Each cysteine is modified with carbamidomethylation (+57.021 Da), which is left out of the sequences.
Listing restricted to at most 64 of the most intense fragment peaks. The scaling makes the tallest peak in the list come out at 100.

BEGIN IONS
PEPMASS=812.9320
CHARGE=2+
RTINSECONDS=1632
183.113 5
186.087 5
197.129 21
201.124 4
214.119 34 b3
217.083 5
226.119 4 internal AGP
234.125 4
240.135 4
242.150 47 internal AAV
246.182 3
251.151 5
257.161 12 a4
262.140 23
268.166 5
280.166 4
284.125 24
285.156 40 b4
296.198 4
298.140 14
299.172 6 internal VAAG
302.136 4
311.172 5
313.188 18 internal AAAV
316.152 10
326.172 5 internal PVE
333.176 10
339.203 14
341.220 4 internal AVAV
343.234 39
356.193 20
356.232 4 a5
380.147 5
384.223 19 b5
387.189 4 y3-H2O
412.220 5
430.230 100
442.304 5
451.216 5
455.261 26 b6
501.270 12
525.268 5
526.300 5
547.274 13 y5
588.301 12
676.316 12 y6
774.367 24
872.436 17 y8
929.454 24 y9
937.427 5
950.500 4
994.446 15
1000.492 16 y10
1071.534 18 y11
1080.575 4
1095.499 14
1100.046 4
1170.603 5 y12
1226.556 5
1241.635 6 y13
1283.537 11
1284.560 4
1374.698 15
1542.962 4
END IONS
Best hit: AAAAVAVAAGPVEAAEEK (0.99)
Molecular formula: C70H117N19O25
Mass error: +1.6 ppm
Cleavages seen: 10 of 17
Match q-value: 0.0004

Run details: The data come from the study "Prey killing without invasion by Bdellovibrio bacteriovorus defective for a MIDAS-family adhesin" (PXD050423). The sample: organism: Escherichia coli prey with Bdellovibrio bacteriovorus predator; strain: B. bacteriovorus HD100 Δbd0875 on E. coli S17-1; material: empty bdelloplasts enriched by Percoll gradient; genotype: predator deletion of bd0875 (MIDAS adhesin). The peptides come from proteins digested with trypsin. How were the spectra acquired? On Q Exactive, using HCD.